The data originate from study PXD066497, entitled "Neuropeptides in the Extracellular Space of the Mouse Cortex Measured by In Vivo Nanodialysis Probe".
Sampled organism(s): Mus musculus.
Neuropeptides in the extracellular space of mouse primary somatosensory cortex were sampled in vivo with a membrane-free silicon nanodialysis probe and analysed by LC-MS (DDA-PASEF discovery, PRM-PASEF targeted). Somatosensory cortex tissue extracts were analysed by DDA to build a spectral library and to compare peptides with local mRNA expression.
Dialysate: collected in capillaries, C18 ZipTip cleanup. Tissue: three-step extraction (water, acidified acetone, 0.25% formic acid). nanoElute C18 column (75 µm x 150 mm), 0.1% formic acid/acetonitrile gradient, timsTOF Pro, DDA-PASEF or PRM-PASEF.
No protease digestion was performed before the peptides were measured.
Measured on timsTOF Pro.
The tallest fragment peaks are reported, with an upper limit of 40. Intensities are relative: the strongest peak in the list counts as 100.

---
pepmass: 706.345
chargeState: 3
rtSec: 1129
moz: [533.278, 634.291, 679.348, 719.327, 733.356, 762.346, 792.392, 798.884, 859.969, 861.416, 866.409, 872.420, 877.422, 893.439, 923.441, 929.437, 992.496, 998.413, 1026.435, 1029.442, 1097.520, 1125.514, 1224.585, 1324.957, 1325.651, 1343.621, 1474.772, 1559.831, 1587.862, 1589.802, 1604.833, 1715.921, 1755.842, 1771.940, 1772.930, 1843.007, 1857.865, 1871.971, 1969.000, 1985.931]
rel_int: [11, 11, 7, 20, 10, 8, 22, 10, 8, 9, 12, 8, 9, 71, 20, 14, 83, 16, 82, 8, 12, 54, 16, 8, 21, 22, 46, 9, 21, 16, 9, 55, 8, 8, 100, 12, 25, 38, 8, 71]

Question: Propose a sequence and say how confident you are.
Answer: PGHLQEGFGCVVTNRFDQL
Conf.: near certain, 99%

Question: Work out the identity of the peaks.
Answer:
  533.278 b5
  792.392 y6
  866.409 b8
  893.439 y7
  923.441 b9
  929.437 b17++
  1026.435 b10
  1097.520 a11
  1125.514 b11
  1224.585 b12
  1325.651 b13
  1857.865 b17
  1985.931 b18

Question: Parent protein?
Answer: SERPINE1 mRNA-binding protein 1 (Serbp1, Q9CY58), residues 2 to 20.